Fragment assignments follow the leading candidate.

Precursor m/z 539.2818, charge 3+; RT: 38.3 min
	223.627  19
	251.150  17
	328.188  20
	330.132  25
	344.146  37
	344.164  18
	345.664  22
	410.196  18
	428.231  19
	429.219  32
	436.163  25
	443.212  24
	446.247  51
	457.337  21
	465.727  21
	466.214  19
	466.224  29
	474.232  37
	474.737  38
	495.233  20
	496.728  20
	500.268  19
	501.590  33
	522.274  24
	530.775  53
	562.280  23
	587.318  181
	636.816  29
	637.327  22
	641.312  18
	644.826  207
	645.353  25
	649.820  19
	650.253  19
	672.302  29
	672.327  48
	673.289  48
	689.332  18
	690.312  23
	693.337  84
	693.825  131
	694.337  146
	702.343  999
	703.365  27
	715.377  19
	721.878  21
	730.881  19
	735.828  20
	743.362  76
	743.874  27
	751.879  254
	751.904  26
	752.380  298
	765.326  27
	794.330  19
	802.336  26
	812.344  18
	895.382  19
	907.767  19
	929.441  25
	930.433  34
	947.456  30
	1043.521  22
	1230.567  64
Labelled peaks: 446.247 -> y3 | 223.627 -> y3^2 | 690.312 -> y5 | 345.664 -> y5^2 | 947.456 -> y7 | 474.232 -> y7^2 | 530.775 -> y8^2 | 587.318 -> y9^2 | 644.826 -> y10^2 | 702.343 -> y11^2 | 751.879 -> y12^2 | 501.590 -> y12^3 | 328.188 -> b3 | 443.212 -> b4 | 428.231 -> y3-H2O | 429.219 -> y3-NH3 | 672.302 -> y5-H2O | 673.289 -> y5-NH3 | 802.336 -> y6-NH3 | 929.441 -> y7-H2O | 930.433 -> y7-NH3 | 1043.521 -> y8-NH3 | 693.337 -> y11-H2O^2 | 693.825 -> y11-NH3^2 | 743.362 -> y12-NH3^2 | 330.132 -> int VDD | 344.146 -> int DDI | 474.737 -> y7^2 13C | 752.380 -> y12^2 13C
Best hit: LVDDILKEEDRDR
Assignment confidence: 0.99
Close rivals: n/a
Modified residues: none
Chemical formula: C67H114N20O26
Bonds covered: 8 of 12
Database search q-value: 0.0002

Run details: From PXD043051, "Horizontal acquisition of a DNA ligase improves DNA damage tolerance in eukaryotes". This one is from Adineta vaga. Recorded for this sample: material: whole animal soluble protein extract. Proteins were cut into peptides with trypsin. The instrument used was timsTOF Pro.